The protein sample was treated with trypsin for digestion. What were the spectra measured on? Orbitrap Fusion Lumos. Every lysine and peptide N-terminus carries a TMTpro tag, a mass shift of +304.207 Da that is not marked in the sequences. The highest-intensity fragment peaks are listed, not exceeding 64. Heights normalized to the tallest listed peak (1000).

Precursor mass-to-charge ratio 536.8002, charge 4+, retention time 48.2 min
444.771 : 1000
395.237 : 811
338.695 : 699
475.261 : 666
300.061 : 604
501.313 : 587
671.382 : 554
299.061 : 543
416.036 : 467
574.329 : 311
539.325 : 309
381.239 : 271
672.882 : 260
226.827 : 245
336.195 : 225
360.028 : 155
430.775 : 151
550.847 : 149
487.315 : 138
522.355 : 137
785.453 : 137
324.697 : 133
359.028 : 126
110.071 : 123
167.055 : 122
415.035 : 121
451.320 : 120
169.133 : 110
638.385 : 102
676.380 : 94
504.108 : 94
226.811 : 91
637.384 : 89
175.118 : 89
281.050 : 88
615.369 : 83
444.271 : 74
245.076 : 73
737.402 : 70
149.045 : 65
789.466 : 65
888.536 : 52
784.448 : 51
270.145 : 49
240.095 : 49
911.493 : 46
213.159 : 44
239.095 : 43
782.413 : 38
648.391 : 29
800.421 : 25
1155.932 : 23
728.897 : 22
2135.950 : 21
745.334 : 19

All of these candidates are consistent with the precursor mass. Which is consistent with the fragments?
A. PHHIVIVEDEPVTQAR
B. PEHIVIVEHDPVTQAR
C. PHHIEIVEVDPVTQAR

Result: A, PHHIVIVEDEPVTQAR. Matched b and y ions per candidate: 18 for A, 6 for B and 11 for C.

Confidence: 99%
Ion assignments: y(1) at 175.12, y(4) at 475.26, y(5) at 574.33, y(6) at 671.38, y(6)²⁺ at 336.20, y(7) at 800.42, b(2) at 539.33, b(3) at 676.38, b(3)²⁺ at 338.70, b(4) at 789.47, b(4)²⁺ at 395.24, b(5) at 888.54, b(5)²⁺ at 444.77, b(6)²⁺ at 501.31, b(7)²⁺ at 550.85, b(8)²⁺ at 615.37, b(9)²⁺ at 672.88, b(10)²⁺ at 737.40, y(7)-H2O at 782.41, a(3) at 648.39, internal-IV at 213.16, internal-ED at 245.08, imm H at 110.07